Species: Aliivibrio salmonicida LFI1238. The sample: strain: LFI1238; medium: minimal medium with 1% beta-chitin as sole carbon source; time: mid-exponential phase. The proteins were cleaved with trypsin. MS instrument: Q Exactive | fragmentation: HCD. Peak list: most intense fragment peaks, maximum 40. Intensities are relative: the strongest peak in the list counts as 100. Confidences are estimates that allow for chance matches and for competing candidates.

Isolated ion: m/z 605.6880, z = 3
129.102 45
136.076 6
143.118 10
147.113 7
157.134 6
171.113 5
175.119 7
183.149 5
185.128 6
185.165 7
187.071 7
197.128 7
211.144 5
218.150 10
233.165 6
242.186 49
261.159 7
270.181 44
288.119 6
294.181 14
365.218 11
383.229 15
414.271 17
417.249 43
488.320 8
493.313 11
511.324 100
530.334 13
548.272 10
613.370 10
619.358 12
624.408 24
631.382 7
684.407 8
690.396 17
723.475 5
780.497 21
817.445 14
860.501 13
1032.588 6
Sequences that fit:
1. [Carbamidomethyl]-VIFLTADAFGVLPPVAK	moderate, 75%
Annotation: y5 (511.324); a2 (242.186); a1 (129.102); b2 (270.181); b3 (417.249); y6 (624.408); y8 (780.497); y4 (414.271); internal PPV (294.181); b7 (817.445); b4 (530.334); internal PPVA (365.218); y2 (218.150); b5-H2O (613.370); internal VA-CO (143.118); b6-H2O (684.407); internal AD (187.071); internal PV (197.128); b5 (631.382); internal IF (261.159); y1 (147.113); internal IF-CO (233.165); internal TAD (288.119); internal LP (211.144); internal LP-CO (183.149); internal VA (171.113); y7 (723.475)